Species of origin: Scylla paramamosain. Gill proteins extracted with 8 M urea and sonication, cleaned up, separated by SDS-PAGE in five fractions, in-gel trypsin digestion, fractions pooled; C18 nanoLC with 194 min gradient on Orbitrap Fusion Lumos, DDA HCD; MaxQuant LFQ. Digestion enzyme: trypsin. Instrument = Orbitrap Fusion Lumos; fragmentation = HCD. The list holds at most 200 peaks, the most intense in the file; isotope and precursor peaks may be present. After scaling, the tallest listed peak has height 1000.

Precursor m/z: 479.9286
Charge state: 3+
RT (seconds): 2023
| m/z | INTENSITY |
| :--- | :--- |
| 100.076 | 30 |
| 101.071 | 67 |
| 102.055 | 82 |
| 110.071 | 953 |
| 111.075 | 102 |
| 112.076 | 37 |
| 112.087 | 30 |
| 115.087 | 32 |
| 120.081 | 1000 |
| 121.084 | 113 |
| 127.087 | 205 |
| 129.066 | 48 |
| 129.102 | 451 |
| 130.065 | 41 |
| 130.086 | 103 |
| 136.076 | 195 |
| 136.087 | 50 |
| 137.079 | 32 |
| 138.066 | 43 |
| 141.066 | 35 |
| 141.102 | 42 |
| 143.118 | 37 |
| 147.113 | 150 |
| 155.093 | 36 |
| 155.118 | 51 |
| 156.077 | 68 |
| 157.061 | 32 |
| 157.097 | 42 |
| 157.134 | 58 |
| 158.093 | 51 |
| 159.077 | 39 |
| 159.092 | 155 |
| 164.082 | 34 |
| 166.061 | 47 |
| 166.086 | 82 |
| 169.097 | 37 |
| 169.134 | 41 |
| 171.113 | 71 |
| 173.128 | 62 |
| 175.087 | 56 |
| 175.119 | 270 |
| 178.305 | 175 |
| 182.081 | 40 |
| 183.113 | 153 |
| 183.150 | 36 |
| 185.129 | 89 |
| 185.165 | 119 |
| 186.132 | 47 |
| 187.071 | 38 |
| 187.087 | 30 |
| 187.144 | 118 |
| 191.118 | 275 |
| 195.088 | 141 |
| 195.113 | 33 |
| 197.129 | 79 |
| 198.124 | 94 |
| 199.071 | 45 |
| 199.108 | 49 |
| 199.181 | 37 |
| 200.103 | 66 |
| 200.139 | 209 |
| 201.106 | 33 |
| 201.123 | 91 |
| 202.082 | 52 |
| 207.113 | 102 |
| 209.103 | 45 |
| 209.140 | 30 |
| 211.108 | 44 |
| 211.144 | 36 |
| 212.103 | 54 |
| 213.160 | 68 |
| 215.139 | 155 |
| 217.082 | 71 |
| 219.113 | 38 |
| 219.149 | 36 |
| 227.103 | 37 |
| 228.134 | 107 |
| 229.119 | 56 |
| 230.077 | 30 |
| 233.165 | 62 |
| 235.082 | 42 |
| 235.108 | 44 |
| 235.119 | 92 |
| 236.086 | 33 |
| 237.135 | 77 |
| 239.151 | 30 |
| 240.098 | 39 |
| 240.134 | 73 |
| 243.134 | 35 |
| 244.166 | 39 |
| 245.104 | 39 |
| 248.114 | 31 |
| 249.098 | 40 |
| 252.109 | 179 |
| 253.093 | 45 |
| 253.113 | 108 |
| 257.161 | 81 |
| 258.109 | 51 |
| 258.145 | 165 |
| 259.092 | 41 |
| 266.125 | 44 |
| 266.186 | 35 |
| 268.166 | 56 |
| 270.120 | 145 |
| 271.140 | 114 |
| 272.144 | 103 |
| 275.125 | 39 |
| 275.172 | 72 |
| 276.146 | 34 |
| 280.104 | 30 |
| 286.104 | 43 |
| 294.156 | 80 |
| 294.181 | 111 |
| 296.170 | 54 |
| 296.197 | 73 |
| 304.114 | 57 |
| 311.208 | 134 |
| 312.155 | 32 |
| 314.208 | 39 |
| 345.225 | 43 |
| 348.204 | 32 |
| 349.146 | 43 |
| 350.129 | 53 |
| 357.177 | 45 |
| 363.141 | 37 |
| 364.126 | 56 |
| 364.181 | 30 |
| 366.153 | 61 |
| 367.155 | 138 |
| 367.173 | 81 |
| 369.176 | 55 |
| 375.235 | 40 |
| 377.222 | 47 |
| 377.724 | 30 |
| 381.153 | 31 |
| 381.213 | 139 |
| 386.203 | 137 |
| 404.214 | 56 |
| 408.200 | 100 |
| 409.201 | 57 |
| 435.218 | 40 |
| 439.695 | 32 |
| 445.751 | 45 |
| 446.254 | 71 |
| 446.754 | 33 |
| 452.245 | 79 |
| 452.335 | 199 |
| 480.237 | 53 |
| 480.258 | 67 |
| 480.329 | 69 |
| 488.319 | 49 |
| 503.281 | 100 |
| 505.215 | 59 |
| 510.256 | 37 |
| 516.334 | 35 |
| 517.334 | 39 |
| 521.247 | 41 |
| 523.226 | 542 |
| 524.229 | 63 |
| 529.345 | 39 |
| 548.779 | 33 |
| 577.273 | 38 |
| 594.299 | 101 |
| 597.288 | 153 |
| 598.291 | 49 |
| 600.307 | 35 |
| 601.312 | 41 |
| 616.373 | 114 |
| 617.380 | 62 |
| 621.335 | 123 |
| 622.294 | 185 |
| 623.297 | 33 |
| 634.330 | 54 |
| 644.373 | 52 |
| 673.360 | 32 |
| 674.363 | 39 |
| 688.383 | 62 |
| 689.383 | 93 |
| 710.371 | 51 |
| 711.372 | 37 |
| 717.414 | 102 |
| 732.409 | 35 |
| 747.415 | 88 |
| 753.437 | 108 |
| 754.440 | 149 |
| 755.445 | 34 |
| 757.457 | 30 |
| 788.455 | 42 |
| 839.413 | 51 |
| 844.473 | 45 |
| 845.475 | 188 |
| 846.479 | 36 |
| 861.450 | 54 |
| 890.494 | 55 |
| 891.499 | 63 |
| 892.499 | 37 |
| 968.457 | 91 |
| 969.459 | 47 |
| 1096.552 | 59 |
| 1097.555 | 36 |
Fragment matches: 147.113 -> y1 +K | 275.172 -> y2 +Q | 404.214 -> y3 +E | 503.281 -> y4 +V | 717.414 -> y6 +TL | 195.088 -> b2 +HG | 294.156 -> b3 +V | 408.200 -> b4 +N | 523.226 -> b5 +D | 622.294 -> b6 +V | 129.102 -> y1-H2O | 130.086 -> y1-NH3 | 257.161 -> y2-H2O | 258.145 -> y2-NH3 | 386.203 -> y3-H2O | 276.146 -> b3-H2O | 505.215 -> b5-H2O | 594.299 -> a6 | 271.140 -> internal GVN | 296.197 -> internal VTL-H2O | 314.208 -> internal VTL | 357.177 -> internal VEQ | 101.071 -> Imm-Q | 102.055 -> Imm-E | 110.071 -> Imm-H | 111.075 -> Imm-H isotope | 409.201 -> b4 isotope | 524.229 -> b5 isotope | 623.297 -> b6 isotope
Call: HGVNDVVTLVEQK (prob. 99%)
Modified residues: none
Calculated mass: 1436.7623 Da
Share of listed intensity explained: 26%
Cleavages seen: 10 of 12
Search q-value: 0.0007
Protein match: 60S ribosomal protein L7a (O3P69_005995, A0AAW0U953)
Protein's organism: Scylla paramamosain
Order not fixed by the main ion series: H1-G2, T8-L9